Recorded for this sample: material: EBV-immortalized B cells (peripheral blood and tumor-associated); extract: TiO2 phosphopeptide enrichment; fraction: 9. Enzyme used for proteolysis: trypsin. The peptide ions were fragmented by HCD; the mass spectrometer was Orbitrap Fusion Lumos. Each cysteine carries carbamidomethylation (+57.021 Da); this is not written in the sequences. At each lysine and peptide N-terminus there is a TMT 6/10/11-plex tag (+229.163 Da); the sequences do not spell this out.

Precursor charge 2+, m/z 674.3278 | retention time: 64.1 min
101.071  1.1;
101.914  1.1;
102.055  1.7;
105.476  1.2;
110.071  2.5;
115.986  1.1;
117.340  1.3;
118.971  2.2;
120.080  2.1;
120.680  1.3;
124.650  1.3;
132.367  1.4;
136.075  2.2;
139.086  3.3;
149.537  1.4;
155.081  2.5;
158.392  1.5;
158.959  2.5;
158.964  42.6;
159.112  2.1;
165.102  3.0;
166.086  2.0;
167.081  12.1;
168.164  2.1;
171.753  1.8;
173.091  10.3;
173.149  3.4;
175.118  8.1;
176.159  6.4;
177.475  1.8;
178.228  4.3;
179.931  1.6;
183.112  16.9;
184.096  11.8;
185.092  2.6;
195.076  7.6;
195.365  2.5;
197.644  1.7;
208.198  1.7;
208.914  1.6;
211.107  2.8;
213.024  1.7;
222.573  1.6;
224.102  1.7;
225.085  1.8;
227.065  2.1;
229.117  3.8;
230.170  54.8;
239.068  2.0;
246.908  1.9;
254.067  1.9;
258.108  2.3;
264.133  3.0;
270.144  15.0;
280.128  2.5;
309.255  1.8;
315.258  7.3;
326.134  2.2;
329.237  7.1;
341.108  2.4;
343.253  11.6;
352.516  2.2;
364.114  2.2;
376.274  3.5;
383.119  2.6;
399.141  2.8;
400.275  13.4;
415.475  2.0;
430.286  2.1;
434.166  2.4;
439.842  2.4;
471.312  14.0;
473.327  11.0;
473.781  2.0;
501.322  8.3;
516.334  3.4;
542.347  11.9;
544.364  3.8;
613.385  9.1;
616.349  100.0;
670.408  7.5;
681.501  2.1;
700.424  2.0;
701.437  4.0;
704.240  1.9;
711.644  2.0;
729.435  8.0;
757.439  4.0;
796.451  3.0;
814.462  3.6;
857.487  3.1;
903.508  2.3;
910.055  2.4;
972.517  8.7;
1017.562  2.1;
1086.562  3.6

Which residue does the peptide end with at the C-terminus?
Glycine, written G.

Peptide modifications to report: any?
Yes - phosphorylation on S10.

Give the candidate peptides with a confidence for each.
- VAAAAGSGPS(ph)PPG (confidence 99%)

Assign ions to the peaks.
y2-H2O = 155.081, y2 = 173.091, intact tag = 230.170, y3 = 270.144, b1 = 329.237, b2 = 400.275, b3 = 471.312, b4 = 542.347, b5 = 613.385, b6 = 670.408, b7 = 757.439, b8-H2O = 796.451, b8 = 814.462

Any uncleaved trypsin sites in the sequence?
No missed cleavages.

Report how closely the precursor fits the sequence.
-1.8 ppm, based on a calculated m/z of 674.3290.

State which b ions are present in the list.
b1, b2, b3, b4, b5, b6, b7 and b8.

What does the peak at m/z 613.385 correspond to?
Peak at m/z 613.385, assigned b5: the first 5 residues (VAAAA), charge 1+.